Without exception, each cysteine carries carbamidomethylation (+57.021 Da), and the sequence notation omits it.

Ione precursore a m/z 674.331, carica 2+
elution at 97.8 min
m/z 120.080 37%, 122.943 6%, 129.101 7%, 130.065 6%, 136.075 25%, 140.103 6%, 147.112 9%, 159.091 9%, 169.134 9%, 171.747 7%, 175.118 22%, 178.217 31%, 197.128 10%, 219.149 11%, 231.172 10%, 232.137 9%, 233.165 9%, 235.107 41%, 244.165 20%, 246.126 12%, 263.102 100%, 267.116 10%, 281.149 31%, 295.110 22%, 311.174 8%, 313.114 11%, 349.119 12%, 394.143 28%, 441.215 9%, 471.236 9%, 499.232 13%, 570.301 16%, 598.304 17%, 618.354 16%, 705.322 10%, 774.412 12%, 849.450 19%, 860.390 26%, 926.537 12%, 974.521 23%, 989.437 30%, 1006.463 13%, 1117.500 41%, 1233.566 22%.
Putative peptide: FVDHVFDEQVI (near certain, 99%)
Modified residues: none; Calculated monoisotopic mass: 1346.6507 Da; Share of listed intensity explained: 27%; Backbone bonds with an ion: 5 of 10; Termini: one end was not made by the enzyme; Stretches of unproven order: F1-H4, F6-D7, V10-I11
What each peak is:
| m/z | ion |
|---|---|
| 120.080 | imm. F |
| 219.149 | a2 |
| 231.172 | y2 |
| 471.236 | y4-NH3 |
| 499.232 | b4 |
| 598.304 | b5 |
| 849.450 | y7 |
| 860.390 | b7 |
| 989.437 | b8 |
| 1117.500 | b9 |

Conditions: The sample was obtained from Homo sapiens. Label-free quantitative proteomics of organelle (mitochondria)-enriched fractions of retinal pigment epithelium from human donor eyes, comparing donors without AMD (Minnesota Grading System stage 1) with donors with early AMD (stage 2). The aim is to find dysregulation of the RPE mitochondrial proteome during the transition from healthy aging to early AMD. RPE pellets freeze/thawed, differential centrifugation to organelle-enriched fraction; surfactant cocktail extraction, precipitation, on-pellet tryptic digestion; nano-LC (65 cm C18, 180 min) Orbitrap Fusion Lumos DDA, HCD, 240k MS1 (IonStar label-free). Recorded for this sample: material: retinal pigment epithelium, organelle-enriched fraction; clinical group: early AMD (Minnesota Grading System stage 2). Protease: trypsin. Acquisition instrument: Orbitrap Fusion Lumos.